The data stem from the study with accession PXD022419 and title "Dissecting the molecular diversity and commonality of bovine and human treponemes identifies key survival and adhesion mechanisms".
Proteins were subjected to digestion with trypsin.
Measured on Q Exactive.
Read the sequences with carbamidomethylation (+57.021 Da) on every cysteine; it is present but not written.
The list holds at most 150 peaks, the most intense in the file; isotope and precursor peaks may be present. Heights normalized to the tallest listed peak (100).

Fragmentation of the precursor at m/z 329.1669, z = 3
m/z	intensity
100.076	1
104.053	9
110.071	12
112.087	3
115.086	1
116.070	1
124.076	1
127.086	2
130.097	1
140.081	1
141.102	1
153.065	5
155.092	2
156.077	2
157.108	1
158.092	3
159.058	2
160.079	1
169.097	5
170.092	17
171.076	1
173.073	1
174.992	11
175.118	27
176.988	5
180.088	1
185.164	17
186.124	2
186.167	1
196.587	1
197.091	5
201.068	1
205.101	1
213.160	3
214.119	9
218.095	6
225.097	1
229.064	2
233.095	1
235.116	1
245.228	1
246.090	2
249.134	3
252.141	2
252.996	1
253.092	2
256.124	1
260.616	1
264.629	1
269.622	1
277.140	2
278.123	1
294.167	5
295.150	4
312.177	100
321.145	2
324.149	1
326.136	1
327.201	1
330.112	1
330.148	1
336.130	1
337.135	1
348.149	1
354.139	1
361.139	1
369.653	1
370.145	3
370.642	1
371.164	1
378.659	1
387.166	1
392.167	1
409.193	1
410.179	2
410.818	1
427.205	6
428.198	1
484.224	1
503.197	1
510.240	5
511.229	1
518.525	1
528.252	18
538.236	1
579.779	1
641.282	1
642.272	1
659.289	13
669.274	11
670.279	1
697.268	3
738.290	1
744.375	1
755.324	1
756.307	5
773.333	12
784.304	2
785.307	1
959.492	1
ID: IVNMTDHR
Estimated probability: 0.99
Molecular formula: C40H68N14O13S; Precursor mass error: -2.3 ppm; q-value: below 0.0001; Neutral mass: 984.479 Da; Residues the ladder does not order: I1-V2
Fragment annotation: [(104.053, "imm(M)"), (110.071, "imm(H)"), (112.087, "imm(R-NH3)"), (157.108, "y1-H2O"), (158.092, "y1-NH3"), (175.118, "y1"), (185.164, "a2"), (186.124, "internal VN-CO"), (186.167, "a2 M+1"), (205.101, "y3-H2O(2+)"), (213.160, "b2"), (214.119, "internal VN"), (218.095, "internal NM-CO"), (225.097, "internal DH-CO"), (233.095, "internal MT"), (246.090, "internal NM"), (253.092, "internal DH"), (264.629, "y4(2+)"), (294.167, "y2-H2O"), (295.150, "y2-NH3"), (312.177, "y2"), (321.145, "y5-H2O(2+)"), (327.201, "b3"), (336.130, "internal TDH-H2O"), (354.139, "internal TDH"), (378.659, "y6-NH3(2+)"), (409.193, "y3-H2O"), (410.179, "y3-NH3"), (427.205, "y3"), (510.240, "y4-H2O"), (511.229, "y4-NH3"), (528.252, "y4"), (641.282, "y5-H2O"), (659.289, "y5"), (755.324, "y6-H2O"), (756.307, "y6-NH3"), (773.333, "y6")]